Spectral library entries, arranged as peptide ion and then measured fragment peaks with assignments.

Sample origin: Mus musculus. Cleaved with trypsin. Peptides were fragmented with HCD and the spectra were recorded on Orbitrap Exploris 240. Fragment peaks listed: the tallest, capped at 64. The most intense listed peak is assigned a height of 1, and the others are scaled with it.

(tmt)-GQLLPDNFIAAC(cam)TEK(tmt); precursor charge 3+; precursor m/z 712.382
110.070;0.036
115.085;0.017 <int. AA-CO>
120.079;0.437 <imm. F>
133.041;0.059 <imm. C(cam)>
136.074;0.029
143.079;0.014 <int. AA>
157.131;0.013 <int. IA-CO>
171.074;0.020
185.089;0.019 <int. PD-CO>
185.126;0.020 <int. IA>
188.157;0.013
213.084;0.082 <int. PD>
228.104;0.023
230.166;0.173 <tag ion>
233.161;0.020
234.087;0.018
234.120;0.020 <int. NF-CO>
248.177;0.036
262.114;0.013 <int. NF>
268.125;0.014
282.104;0.030
287.186;0.016 <b1>
299.130;0.062
327.125;0.251 <int. PDN>
329.187;0.014
376.270;0.227 <y1>
387.249;0.022 <a2>
402.213;0.014
411.159;0.014
415.244;0.128 <b2>
429.170;0.044
446.196;0.067
456.180;0.015
474.191;0.076 <int. PDNF>
487.300;0.019 <y2-H2O>
500.332;0.076 <a3>
505.311;0.213 <y2>
528.326;0.422 <b3>
542.252;0.032
557.800;0.197
562.331;0.051
588.345;0.024 <y3-H2O>
606.357;0.244 <y3>
613.414;0.105 <a4>
640.405;0.020
641.408;1.000 <b4>
657.366;0.031
709.396;0.033
748.374;0.017 <y4-H2O>
749.360;0.013 <y4-NH3>
766.384;0.198 <y4>
799.437;0.014
814.375;0.022
828.376;0.047
837.420;0.184 <y5>
853.484;0.148 <b6>
890.444;0.019 <y6-H2O>
908.456;0.259 <y6>
939.529;0.025 <a7>
967.525;0.364 <b7>
1021.537;0.041 <y7>
1070.601;0.016
1086.597;0.060 <a8>
1114.591;0.159 <b8>
ID confidence: 99%

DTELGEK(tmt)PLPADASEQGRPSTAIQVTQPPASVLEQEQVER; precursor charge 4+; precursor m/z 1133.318
141.100;0.072 <int. PA-CO>
169.095;0.066 <int. PA>
175.116;0.123 <y1>
183.110;0.054
183.146;0.047
199.068;0.099 <b2-H2O>
230.166;0.276 <tag ion>
256.125;0.057 <int. PAS>
266.146;0.058 <y4^2+>
284.120;0.066 <int. PAD>
311.166;0.064
328.109;0.143 <b3-H2O>
337.182;0.056
346.119;0.134 <b3>
353.176;0.069 <int. PPAS>
424.248;0.072
452.244;0.060 <int. PPASV>
501.761;0.049 <b7^2+>
531.279;0.124 <y4>
544.320;0.224 <int. GEK(tmt)>
565.326;0.051 <int. PPASVL>
568.392;0.047 <int. K(tmt)PL>
657.402;0.110 <int. LGEK(tmt)>
660.320;0.079 <y5>
692.844;0.091 <y12^2+>
694.362;0.061
741.370;0.773 <y13^2+>
754.453;0.083
788.376;0.201 <y6>
917.415;0.241 <y7>
974.519;0.079 <a7>
1002.512;0.467 <b7>
1030.497;0.349 <y8>
1062.524;0.067 <b18^2+>
1063.025;0.135 <b18^2+ isotope>
1129.563;0.117 <y9>
1184.655;0.081 <a9>
1205.091;0.054 <b21^2+>
1212.646;0.300 <b9>
1216.594;0.173 <y10>
1226.600;0.096
1240.603;0.193 <b22^2+>
1283.149;0.125
1287.631;0.154 <y11>
1297.149;0.137 <b23^2+>
1297.647;0.342 <b23^2+ isotope>
1347.173;0.064
1361.173;0.176 <b24^2+>
1361.675;0.373 <b24^2+ isotope>
1384.681;0.433 <y12>
1397.204;0.054
1411.216;0.076
1439.734;0.056
1452.731;0.080
1461.732;0.082
1463.730;0.057 <y13-H2O>
1464.721;0.119
1470.248;0.061
1481.732;1.000 <y13>
1495.754;0.132 <b12>
1509.701;0.069
1525.759;0.162
1592.775;0.070 <y14-NH3>
1711.843;0.053
ID confidence: 99%